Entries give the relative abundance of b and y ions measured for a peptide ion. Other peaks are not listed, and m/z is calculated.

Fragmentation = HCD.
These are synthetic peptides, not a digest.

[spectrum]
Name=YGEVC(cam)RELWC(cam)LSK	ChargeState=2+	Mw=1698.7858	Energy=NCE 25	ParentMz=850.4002
m/z RA assignment
147.113 32 y1
234.145 100 y2
347.229 44 y3
507.260 93 y4
675.836 35 y10++
677.289 56 b10++
693.339 44 y5
733.831 29 b11++
777.347 18 b12++
806.423 30 y6
894.377 23 b7
1007.461 74 b8
1193.541 73 b9
1353.571 34 b10
1466.656 70 b11
1553.688 32 b12

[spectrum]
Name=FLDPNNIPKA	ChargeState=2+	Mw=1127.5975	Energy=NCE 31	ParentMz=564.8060
m/z RA assignment
218.150 8 y2
261.160 34 b2
315.203 51 y3
376.187 23 b3
377.216 17 y7++
428.287 6 y4
434.730 4 y8++
542.330 4 y5
587.282 1 b5
656.373 5 y6
701.325 3 b6
753.425 100 y7
814.409 6 b7
868.452 68 y8
981.536 10 y9

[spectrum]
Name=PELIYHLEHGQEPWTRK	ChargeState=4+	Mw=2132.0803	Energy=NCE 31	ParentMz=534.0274
m/z RA assignment
147.113 12 y1
227.103 39 b2
340.187 22 b3
344.200 70 y5++
377.200 20 b6++
378.198 3 b9+++
380.197 3 y9+++
397.205 3 b10+++
404.262 21 y3
433.742 3 b7++
439.891 35 b11+++
453.271 11 b4
460.905 3 y11+++
482.905 33 b12+++
498.263 4 b8++
501.262 8 y8++
506.592 7 y12+++
515.256 12 b13+++
560.946 13 y13+++
566.793 9 b9++
569.791 22 y9++
590.341 28 y4
595.304 15 b10++
598.641 13 y14+++
616.334 12 b5
634.313 13 y10++
636.336 29 y15+++
659.333 29 b11++
679.350 26 y16+++
687.394 100 y5
690.855 24 y11++
723.854 33 b12++
753.393 3 b6
759.384 18 y12++
772.381 6 b13++
816.436 11 y6
840.916 19 y13++
897.458 8 y14++
995.520 2 b8
1001.516 4 y8

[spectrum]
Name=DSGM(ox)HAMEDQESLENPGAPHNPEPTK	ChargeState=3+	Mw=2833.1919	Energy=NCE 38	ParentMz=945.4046
m/z RA assignment
147.113 24 y1
203.066 7 b2
248.160 19 y2
260.088 6 b3
345.213 100 y3
411.709 10 y7++
460.235 28 y8++
495.668 14 b9++
495.754 9 y9++
544.182 18 b5
559.698 12 b10++
571.309 69 y5
572.791 17 y11++
615.219 43 b6
624.219 8 b11++
685.352 31 y6
746.260 26 b7
822.410 13 y7
875.302 29 b8
919.463 63 y8
990.329 29 b9
1047.522 15 y10
1118.388 14 b10
1144.575 48 y11
1247.430 12 b11
1334.462 11 b12

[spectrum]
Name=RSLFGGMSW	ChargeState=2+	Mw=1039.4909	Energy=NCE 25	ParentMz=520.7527
m/z RA assignment
205.097 100 y1
292.129 64 y2
357.224 4 b3
375.192 2 b7++
418.708 6 b8++
423.170 2 y3
504.293 10 b4
537.213 3 y5
561.314 5 b5
618.336 17 b6
684.281 2 y6
749.376 85 b7
836.408 85 b8

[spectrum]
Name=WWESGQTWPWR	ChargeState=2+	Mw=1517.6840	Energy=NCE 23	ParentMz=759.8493
m/z RA assignment
175.119 5 y1
373.166 42 b2
458.251 100 y3
502.208 18 b3
644.330 26 y4
666.810 13 y10++
745.378 28 y5
774.321 4 b6
873.437 4 y6
875.368 5 b7
930.458 17 y7
1017.490 38 y8
1061.448 17 b8
1146.533 78 y9
1332.612 3 y10

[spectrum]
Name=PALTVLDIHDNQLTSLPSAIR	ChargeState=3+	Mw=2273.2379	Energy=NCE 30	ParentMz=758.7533
m/z RA assignment
169.097 100 b2
175.119 9 y1
272.166 5 y5++
282.181 43 b3
288.203 2 y2
359.240 2 y3
383.229 22 b4
446.272 3 y4
480.779 2 b9++
482.297 11 b5
538.293 4 b10++
543.319 80 y10++
543.325 80 y5
595.381 2 b6
656.409 11 y6
659.344 24 b12++
710.408 10 b7
715.886 6 b13++
726.384 24 y13++
743.441 28 y7
766.409 3 b14++
782.926 24 y14++
809.925 1 b15++
823.492 2 b8
840.439 10 y15++
844.489 45 y8
896.981 25 y16++
946.515 17 y17++
957.573 16 y9
960.551 2 b9
997.039 30 y18++
1053.581 26 y19++
1075.578 1 b10
1085.631 5 y10
1089.100 12 y20++
1189.621 2 b11
1199.674 8 y11
1314.701 11 y12
1317.680 2 b12
1430.764 1 b13
1451.760 8 y13
1564.844 1 y14
1679.871 1 y15

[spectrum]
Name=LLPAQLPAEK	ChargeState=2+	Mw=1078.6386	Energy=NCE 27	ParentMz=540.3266
m/z RA assignment
147.113 1 y1
227.175 6 b2
276.155 1 y2
324.228 1 b3
343.198 1 y6++
347.193 1 y3
378.716 1 y7++
395.265 1 b4
427.243 100 y8++
444.245 6 y4
483.785 2 y9++
523.324 1 b5
557.329 3 y5
636.408 1 b6
685.388 5 y6
756.425 5 y7
853.478 21 y8
966.562 1 y9

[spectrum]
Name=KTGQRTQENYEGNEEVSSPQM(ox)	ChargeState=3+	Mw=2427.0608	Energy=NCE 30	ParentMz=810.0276
m/z RA assignment
166.053 62 y1
294.112 10 y2
391.165 100 y3
478.197 13 y4
522.265 2 b9++
565.229 3 y5
603.797 2 b10++
668.318 10 b11++
753.850 7 b13++
818.372 16 b14++
882.893 41 b15++
929.480 3 b8
932.427 31 b16++
975.943 15 b17++
1019.459 35 b18++
1132.015 14 b20++

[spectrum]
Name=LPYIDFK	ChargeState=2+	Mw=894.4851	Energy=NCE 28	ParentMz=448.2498
m/z RA assignment
147.113 25 y1
211.144 21 b2
294.181 51 y2
391.708 100 y6++
409.208 8 y3
522.292 10 y4
602.318 15 b5
685.356 39 y5
782.408 55 y6

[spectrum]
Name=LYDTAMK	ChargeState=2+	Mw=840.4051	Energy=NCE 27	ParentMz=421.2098
m/z RA assignment
147.113 9 y1
277.155 10 b2
278.153 17 y2
349.190 10 y3
364.668 2 y6++
392.182 2 b3
450.238 23 y4
564.266 1 b5
565.265 100 y5
728.328 96 y6

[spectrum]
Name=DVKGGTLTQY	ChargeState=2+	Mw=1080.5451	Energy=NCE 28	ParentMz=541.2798
m/z RA assignment
182.081 100 y1
215.103 23 b2
310.140 41 y2
336.190 5 b7++
343.198 6 b3
386.714 28 b8++
400.219 3 b4
411.187 16 y3
450.743 3 b9++
524.271 13 y4
671.372 80 b7
739.362 2 y7
772.420 41 b8
867.457 38 y8
900.479 44 b9

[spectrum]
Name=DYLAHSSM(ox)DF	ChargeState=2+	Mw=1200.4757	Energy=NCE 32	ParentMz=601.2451
m/z RA assignment
166.086 94 y1
279.098 100 b2
281.113 58 y2
387.674 1 b7++
392.182 22 b3
428.149 7 y3
461.192 2 b8++
462.200 1 y8++
463.219 6 b4
515.181 3 y4
518.706 1 b9++
600.278 28 b5
602.213 7 y5
687.310 23 b6
739.272 24 y6
774.342 18 b7
810.309 36 y7
921.377 19 b8
923.393 44 y8
1036.404 40 b9